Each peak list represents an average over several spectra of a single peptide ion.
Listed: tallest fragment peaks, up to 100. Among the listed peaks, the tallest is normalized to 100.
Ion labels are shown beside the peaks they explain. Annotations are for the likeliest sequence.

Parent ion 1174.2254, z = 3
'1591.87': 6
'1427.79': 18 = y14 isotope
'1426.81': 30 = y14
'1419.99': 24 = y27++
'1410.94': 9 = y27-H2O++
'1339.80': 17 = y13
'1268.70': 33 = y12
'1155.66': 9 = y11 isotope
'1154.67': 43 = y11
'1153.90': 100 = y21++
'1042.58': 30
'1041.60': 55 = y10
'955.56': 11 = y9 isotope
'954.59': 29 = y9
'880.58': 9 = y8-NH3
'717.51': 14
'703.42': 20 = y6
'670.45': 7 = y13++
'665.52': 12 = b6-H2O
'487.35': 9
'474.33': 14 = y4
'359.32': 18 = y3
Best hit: ELLQQAGFN(deam)GGVPITEEFYSANISGGHNDDLAR, 65%; ELLQQAGFNGGVPITEEFYSAN(deam)ISGGHNDDLAR, 5%; ELLQQAGFNGGVPITEEFYSANISGGHN(deam)DDLAR, 5%; other, 25%

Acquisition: In terms of species, the sample is from Zea mays. MS/MS fragmentation: HCD. Fragment masses are of low resolution, good to about 0.5 m/z.